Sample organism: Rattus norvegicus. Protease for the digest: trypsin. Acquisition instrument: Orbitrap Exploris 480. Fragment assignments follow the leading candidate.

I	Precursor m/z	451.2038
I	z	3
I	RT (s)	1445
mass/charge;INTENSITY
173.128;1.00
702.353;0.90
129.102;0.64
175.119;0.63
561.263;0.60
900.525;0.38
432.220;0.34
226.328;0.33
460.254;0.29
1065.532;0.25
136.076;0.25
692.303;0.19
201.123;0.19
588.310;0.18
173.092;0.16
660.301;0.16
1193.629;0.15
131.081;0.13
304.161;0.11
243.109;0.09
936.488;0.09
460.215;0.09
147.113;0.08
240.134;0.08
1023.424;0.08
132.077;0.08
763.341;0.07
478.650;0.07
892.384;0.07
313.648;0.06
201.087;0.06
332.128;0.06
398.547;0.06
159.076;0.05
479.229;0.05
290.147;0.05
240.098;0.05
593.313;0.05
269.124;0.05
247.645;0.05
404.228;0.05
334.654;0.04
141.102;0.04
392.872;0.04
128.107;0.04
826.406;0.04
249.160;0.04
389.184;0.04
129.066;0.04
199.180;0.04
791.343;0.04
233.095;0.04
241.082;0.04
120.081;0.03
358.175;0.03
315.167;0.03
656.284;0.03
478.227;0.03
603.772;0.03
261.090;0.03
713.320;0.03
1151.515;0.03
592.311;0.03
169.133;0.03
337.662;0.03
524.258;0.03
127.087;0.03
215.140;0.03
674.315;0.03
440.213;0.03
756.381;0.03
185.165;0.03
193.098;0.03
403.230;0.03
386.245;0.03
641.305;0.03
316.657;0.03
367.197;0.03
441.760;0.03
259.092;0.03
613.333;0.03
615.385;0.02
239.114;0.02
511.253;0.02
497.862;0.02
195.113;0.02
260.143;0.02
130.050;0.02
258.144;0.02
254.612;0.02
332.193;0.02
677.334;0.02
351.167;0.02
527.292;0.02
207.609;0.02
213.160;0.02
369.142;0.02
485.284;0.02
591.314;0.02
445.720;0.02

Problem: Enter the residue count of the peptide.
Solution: 11 amino acid residues.

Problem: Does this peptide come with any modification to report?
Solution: No, none to report.

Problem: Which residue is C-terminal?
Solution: R = arginine.

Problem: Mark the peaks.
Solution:
| m/z | ion |
|---|---|
| 175.119 | y1 +R |
| 304.161 | y2 +E |
| 432.220 | y3 +Q |
| 561.263 | y4 +E |
| 692.303 | y5 +M |
| 763.341 | y6 +A |
| 892.384 | y7 +E |
| 1023.424 | y8 +M |
| 1151.515 | y9 +K |
| 201.087 | b2 +AE |
| 660.301 | b6 |
| 791.343 | b7 +M |
| 207.609 | y3-H2O^2 |
| 173.092 | a2 |
| 332.128 | MEA internal |
| 389.184 | EKM internal |

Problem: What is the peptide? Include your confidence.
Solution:
1. AEKMEAMEQER (near certain, 99%)